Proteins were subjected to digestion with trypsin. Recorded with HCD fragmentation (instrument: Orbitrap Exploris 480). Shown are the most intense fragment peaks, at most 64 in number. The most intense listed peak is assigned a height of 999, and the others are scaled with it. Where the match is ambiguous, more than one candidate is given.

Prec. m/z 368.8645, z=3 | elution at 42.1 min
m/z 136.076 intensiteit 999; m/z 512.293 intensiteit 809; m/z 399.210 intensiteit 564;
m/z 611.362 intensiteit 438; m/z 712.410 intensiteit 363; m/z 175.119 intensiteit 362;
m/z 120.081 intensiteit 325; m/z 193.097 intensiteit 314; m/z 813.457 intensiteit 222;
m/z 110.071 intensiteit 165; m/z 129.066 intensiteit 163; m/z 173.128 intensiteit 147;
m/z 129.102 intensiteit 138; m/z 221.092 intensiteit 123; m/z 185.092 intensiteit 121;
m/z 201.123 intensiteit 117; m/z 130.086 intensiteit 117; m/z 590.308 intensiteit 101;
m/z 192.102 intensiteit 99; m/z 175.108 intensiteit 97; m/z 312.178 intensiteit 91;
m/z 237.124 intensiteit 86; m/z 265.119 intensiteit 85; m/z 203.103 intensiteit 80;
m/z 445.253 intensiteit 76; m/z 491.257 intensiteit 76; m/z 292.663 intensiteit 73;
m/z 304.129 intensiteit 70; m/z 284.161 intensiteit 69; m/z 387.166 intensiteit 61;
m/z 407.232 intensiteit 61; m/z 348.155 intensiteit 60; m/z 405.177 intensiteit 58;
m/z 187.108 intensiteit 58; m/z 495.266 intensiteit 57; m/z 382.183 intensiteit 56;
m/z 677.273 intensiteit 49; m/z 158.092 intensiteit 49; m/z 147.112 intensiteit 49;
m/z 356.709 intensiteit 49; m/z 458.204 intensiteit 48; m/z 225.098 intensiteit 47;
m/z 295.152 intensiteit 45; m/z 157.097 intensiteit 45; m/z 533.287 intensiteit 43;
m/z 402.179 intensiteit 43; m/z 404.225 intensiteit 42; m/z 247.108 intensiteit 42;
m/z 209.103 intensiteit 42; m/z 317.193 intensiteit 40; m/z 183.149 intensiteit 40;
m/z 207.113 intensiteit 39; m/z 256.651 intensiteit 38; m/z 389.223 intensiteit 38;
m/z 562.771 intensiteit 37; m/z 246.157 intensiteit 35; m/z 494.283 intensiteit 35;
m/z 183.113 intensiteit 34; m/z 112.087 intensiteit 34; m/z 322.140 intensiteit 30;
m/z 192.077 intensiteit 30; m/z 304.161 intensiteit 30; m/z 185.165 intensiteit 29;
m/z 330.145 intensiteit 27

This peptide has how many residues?
The peptide has 10 residues.

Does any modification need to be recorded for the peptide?
The answer is no.

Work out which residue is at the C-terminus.
It is arginine (R).

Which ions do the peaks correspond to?
175.12 y1, 312.18 y2, 399.21 y3, 512.29 y4, 256.65 y4²⁺, 611.36 y5, 712.41 y6, 356.71 y6²⁺, 813.46 y7, 407.23 y7²⁺, 129.07 b2, 158.09 y1-NH3, 295.15 y2-NH3, 382.18 y3-NH3, 494.28 y4-H2O, 495.27 y4-NH3, 173.13 internal TV-CO, 175.11 internal TT-CO, 183.11 internal TV-H2O, 185.09 internal TT-H2O, 193.10 internal GY-CO, 201.12 internal TV, 203.10 internal TT, 221.09 internal GY, 225.10 internal SH, 237.12 internal YT-CO, 247.11 internal YT-H2O, 265.12 internal YT, 304.13 internal GYT-H2O, 322.14 internal GYT, 110.07 immonium H, 112.09 immonium R-NH3, 136.08 immonium Y

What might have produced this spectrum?
AGYTTVISHR (confidence 0.99)

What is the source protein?
Enolase (eno, A0A857DMN4), residues 357 to 366.

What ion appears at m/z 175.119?
The annotation at m/z 175.119 is y1, which stands for the last residue (R), charge 1+.